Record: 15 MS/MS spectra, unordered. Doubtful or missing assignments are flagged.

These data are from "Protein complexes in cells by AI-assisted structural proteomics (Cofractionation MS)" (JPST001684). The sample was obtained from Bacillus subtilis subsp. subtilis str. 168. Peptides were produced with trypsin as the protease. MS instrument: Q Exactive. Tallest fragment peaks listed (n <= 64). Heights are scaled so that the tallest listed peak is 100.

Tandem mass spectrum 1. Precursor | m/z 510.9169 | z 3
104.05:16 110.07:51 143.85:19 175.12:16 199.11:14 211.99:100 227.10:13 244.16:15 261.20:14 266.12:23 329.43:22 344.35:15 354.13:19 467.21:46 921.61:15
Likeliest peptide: RYM[+15.9949]PEELSHQPK
ID confidence: tentative, 60%
Not ruled out: something else (tentative, 40%)
Fragment annotation:
M immonium 104.05
H immonium 110.07
y2 244.16
b3 467.21

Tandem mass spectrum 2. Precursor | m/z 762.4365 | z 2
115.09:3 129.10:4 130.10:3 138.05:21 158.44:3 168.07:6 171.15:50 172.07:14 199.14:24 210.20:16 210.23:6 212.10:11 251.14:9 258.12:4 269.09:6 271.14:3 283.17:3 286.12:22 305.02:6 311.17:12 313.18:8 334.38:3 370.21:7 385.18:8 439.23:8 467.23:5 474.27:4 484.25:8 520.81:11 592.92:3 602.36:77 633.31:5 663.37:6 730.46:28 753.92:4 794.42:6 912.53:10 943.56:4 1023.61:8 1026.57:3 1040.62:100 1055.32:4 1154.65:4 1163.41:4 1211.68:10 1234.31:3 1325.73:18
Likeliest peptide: VVNGNPNVKPTTRK
ID confidence: firm, 99%
Intensity explained: 75%; Protein match: Catabolite control protein A (ccpA, P25144)
Fragment annotation:
y1-18 129.10
a2 171.15
int(NG) 172.07
b2 199.14
int(NP) 212.10
int(VNG) 271.14
int(NGN) 286.12
int(PNV) 311.17
b3 313.18
b4 370.21
int(VNGN) 385.18
b5-17 467.23
b5 484.25
y9^2 520.81
y5 602.36
y12^2 663.37
y6 730.46
prec-17^2 753.92
b8 794.42
y8 943.56
y9 1040.62
y11 1211.68
y12 1325.73

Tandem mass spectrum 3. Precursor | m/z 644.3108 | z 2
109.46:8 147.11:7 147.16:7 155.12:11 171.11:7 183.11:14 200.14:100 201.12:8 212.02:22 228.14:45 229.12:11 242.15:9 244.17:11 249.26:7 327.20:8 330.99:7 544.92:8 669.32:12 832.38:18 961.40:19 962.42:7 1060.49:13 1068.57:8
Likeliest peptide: NLVEYC[+71.0371]NHPK
ID confidence: good, 90%
Protein match: Intracellular exo-alpha-(1->5)-L-arabinofuranosidase 1 (abfA, P94531)
Fragment annotation:
y1 147.11
a2 200.14
int(VE-28) 201.12
b2 228.14
int(VE) 229.12
y2 244.17
b3 327.20
y5 669.32
y6 832.38
y8 1060.49

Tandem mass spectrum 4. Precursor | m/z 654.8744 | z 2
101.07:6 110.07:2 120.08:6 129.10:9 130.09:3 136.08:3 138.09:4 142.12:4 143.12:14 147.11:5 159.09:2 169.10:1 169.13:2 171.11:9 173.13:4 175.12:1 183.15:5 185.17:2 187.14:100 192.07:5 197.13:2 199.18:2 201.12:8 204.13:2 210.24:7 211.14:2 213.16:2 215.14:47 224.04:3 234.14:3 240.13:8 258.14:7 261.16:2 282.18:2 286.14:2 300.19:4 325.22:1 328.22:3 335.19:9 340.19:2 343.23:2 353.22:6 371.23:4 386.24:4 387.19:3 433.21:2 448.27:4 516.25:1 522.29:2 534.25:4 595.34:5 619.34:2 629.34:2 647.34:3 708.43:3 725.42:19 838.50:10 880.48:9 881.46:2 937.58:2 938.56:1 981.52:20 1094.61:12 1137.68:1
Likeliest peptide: TLLTGDLFITSK
ID confidence: firm, 99%
Intensity explained: 58%; Protein match: Probable metallo-hydrolase YybB (yybB, P37502)
Fragment annotation:
F immonium 120.08
y1-18 129.10
y1-17 130.09
y1 147.11
a2 187.14
b2-18 197.13
b2 215.14
y2 234.14
int(LF) 261.16
int(GDL) 286.14
b3 328.22
y3 335.19
int(LTGD) 387.19
int(GDLF) 433.21
y4 448.27
y5 595.34
y6 708.43
y8 880.48
y9 981.52
y10 1094.61

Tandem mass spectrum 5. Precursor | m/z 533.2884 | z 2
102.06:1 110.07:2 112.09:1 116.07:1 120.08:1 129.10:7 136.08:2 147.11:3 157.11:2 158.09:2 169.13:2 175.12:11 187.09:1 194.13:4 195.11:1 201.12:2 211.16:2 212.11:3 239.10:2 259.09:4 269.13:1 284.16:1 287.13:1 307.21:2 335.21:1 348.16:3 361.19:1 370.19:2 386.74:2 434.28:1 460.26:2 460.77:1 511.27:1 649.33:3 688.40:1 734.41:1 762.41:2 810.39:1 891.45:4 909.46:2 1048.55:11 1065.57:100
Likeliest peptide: RVTEYIER
ID confidence: good, 90%
Intensity explained: 67%; Protein match: Uncharacterized protein YuxH (yuxH, P14203)
Fragment annotation:
E immonium 102.06
R-17 immonium 112.09
Y immonium 136.08
y1-18 157.11
y1-17 158.09
y1 175.12
y2-17 287.13
b5 649.33
a6 734.41
b6 762.41
y6 810.39
b7 891.45
y7 909.46
prec 1065.57

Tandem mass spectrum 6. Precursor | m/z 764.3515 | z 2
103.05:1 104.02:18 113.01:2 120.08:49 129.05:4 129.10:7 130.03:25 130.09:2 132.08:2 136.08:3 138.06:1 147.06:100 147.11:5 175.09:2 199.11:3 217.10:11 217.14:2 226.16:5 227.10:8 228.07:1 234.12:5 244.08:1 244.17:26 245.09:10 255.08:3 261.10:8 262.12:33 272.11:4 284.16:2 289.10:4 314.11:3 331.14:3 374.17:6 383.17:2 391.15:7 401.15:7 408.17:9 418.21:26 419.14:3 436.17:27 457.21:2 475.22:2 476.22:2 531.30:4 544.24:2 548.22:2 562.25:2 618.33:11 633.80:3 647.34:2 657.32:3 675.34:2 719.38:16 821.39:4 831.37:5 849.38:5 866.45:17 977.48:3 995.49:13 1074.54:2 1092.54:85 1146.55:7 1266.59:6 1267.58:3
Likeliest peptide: FNC[+71.0371]PEFTSLC[+71.0371]PK
ID confidence: good, 90%
Protein match: NADPH-dependent 7-cyano-7-deazaguanine reductase (queF, O31678)
Fragment annotation:
F immonium 120.08
y1-18 129.10
y1-17 130.09
y1 147.11
int(PE-28) 199.11
y2-18 226.16
int(PE) 227.10
a2 234.12
y2 244.17
b2-17 245.09
int(NC[+71.0371]-28) 261.10
b2 262.12
int(C[+71.0371]P) 272.11
int(NC[+71.0371]) 289.10
int(PEF) 374.17
int(C[+71.0371]PE) 401.15
a3 408.17
y3 418.21
b3-17 419.14
b3 436.17
int(PEFT) 475.22
int(TSLC[+71.0371]) 476.22
y4 531.30
int(C[+71.0371]PEF) 548.22
int(PEFTS) 562.25
y5 618.33
y10^2 633.80
int(PEFTSL) 675.34
y6 719.38
y7 866.45
y8-18 977.48
y8 995.49
y9 1092.54
y10 1266.59

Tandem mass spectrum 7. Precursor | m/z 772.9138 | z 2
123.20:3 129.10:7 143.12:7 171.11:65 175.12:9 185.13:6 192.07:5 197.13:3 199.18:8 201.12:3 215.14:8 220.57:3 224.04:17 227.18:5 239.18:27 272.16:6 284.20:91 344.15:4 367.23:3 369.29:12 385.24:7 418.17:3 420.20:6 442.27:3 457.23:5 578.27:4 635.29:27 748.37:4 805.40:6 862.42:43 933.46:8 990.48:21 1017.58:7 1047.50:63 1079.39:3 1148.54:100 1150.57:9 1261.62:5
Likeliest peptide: VALITGGAGGIGSAAC[+71.0371]R
ID confidence: good, 90%
Protein match: Uncharacterized oxidoreductase YuxG (yuxG, P40747)
Fragment annotation:
a2 143.12
b2 171.11
y1 175.12
int(AL) 185.13
int(IT-18) 197.13
int(LI-28) 199.18
int(IT) 215.14
int(LI) 227.18
int(ITG) 272.16
b3 284.20
int(LITG) 385.24
y3 420.20
y5 578.27
y6 635.29
y7 748.37
y8 805.40
y9 862.42
y10 933.46
y11 990.48
y12 1047.50
y13 1148.54
y14 1261.62

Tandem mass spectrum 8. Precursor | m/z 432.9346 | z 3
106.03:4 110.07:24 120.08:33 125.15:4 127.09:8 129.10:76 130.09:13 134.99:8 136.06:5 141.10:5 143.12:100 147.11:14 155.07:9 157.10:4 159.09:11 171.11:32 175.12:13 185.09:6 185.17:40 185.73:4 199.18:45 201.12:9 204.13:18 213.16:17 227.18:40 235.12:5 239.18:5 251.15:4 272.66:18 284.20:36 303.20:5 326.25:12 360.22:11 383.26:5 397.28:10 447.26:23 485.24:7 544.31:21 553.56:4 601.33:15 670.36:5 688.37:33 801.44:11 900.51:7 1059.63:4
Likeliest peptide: GLLIVLSGPSGVGK
ID confidence: firm, 99%
Intensity explained: 79%; Protein match: Guanylate kinase (gmk, O34328)
Fragment annotation:
y1-18 129.10
y1-17 130.09
a2 143.12
y1 147.11
int(GV) 157.10
b2 171.11
int(PS) 185.09
int(IV-28) 185.17
int(LL-28) 199.18
int(LS) 201.12
y2 204.13
int(IV) 213.16
int(LL) 227.18
y6^2 272.66
b3 284.20
y3 303.20
int(LIV) 326.25
y4 360.22
b4 397.28
y5 447.26
y6 544.31
y7 601.33
y8-18 670.36
y8 688.37
y9 801.44
y10 900.51

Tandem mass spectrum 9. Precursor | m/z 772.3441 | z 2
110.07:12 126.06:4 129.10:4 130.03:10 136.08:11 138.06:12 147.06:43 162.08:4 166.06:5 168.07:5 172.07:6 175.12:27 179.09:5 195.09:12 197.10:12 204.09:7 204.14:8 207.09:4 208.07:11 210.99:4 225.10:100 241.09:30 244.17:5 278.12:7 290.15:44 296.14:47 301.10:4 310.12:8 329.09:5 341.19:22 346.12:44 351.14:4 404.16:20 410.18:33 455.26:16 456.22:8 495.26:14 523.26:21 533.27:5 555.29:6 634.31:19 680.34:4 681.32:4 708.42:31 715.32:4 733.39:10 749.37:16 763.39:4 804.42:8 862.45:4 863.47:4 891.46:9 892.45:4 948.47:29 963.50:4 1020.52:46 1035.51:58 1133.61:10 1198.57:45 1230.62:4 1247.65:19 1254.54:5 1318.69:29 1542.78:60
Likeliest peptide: NGC[+71.0371]YSGSAVTKDDR
ID confidence: good, 90%
Protein match: Sucrose-6-phosphate hydrolase (sacA, P07819)
Fragment annotation:
Y immonium 136.08
b2 172.07
y1 175.12
y2 290.15
b3-17 329.09
b3 346.12
y4 533.27
y5 634.31
y13^2 715.32
y6 733.39
y7 804.42
y8 891.46
y9 948.47
y10 1035.51
y11 1198.57
b12 1254.54

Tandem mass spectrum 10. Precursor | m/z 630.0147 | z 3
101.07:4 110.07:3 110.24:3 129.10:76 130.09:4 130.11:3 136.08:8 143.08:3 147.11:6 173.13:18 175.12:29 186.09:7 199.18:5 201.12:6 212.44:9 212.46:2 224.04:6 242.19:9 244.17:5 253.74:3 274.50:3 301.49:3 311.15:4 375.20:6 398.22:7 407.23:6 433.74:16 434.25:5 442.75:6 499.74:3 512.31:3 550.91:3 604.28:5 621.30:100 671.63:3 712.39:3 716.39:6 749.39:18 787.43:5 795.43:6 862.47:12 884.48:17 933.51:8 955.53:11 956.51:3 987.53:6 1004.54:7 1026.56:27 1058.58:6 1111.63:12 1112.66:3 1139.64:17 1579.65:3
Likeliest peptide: RLLEAETAAALKPYADR
ID confidence: firm, 99%
Intensity explained: 61%; Protein match: Nuclease SbcCD subunit C (sbcC, O06714)
Fragment annotation:
Y immonium 136.08
int(AA) 143.08
y1 175.12
int(LK) 242.19
y5^2 311.15
y6^2 375.20
b7-18^2 398.22
b7^2 407.23
b8-18^2 433.74
b8^2 442.75
b4 512.31
y5-17 604.28
y5 621.30
b6 712.39
y6 749.39
b7-18 795.43
y7 862.47
b8 884.48
y8 933.51
b9 955.53
y9-17 987.53
y9 1004.54
b10 1026.56
y10-17 1058.58
b11 1139.64

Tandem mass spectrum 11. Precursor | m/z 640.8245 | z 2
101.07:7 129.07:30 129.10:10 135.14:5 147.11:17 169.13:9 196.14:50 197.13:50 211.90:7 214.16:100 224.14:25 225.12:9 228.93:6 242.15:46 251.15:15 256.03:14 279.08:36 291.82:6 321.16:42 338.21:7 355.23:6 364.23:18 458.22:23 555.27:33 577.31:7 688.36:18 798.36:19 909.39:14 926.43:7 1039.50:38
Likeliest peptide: QILQENPHC[+71.0371]K
ID confidence: good, 90%
Protein match: Transcriptional regulatory protein ComA (comA, P14204)
Fragment annotation:
a1 101.07
y1-18 129.10
y1 147.11
a2 214.16
b2-18 224.14
b2-17 225.12
b2 242.15
y2 321.16
b3-17 338.21
b3 355.23
y3 458.22
y4 555.27
y6 798.36
y7-17 909.39
y7 926.43
y8 1039.50

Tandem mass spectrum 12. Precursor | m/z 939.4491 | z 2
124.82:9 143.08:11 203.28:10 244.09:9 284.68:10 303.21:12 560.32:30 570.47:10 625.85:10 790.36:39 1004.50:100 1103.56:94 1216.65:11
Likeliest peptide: AAENEM[+15.9949]IVTLDDQERK
ID confidence: good, 90%
Intensity explained: 86%; Protein match: Phenylalanine--tRNA ligase beta subunit (pheT, P17922)
Fragment annotation:
b2 143.08
int(EN) 244.09
y2 303.21
y4 560.32
y6 790.36
y8 1004.50
y9 1103.56
y10 1216.65

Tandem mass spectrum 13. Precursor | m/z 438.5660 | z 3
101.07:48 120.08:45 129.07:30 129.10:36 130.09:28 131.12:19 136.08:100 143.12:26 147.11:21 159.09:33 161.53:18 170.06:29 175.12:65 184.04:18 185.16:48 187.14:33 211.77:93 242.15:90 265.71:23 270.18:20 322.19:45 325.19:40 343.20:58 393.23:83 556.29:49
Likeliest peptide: IQTLQSSYAFR
ID confidence: firm, 99%
Intensity explained: 57%; Protein match: Exodeoxyribonuclease 7 large subunit (xseA, P54521)
Fragment annotation:
Q immonium 101.07
F immonium 120.08
Y immonium 136.08
y1 175.12
b2 242.15
y2 322.19
b3-18 325.19
b3 343.20
y3 393.23
y4 556.29

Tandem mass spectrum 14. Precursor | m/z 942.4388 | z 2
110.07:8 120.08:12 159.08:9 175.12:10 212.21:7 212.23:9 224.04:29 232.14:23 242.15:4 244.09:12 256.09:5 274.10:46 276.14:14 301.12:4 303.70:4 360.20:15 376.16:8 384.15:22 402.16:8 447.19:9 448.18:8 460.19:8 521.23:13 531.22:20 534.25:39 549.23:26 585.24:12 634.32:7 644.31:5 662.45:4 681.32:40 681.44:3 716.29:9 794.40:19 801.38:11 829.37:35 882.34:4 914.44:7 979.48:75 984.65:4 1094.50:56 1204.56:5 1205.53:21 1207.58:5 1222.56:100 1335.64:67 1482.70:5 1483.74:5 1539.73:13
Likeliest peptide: TGDAGFIQDGQIFC[+71.0371]QGR
ID confidence: good, 90%
Protein match: D-alanine--D-alanyl carrier protein ligase (dltA, P39581)
Fragment annotation:
F immonium 120.08
b2 159.08
y1 175.12
y2 232.14
int(IQ) 242.15
int(QD) 244.09
b3-18 256.09
b3 274.10
int(AGF) 276.14
int(QDG) 301.12
y3 360.20
b5-18 384.15
b5 402.16
a6 521.23
b6-18 531.22
y4 534.25
b6 549.23
b7-18 644.31
y5 681.32
y6 794.40
y8 979.48
y9 1094.50
y10-18 1204.56
y10-17 1205.53
y10 1222.56
y11 1335.64
y12 1482.70
y13 1539.73

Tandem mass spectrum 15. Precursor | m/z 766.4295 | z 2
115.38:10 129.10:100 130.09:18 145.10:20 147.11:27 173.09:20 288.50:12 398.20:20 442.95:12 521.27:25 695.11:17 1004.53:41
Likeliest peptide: KTANIGDVIVC[+71.0371]TVK
ID confidence: tentative, 60%
Not ruled out: something else (tentative, 40%)
Fragment annotation:
y1-18 129.10
y1-17 130.09
int(TA-28) 145.10
y1 147.11
int(TA) 173.09
b4-17 398.20
y4 521.27
y9 1004.53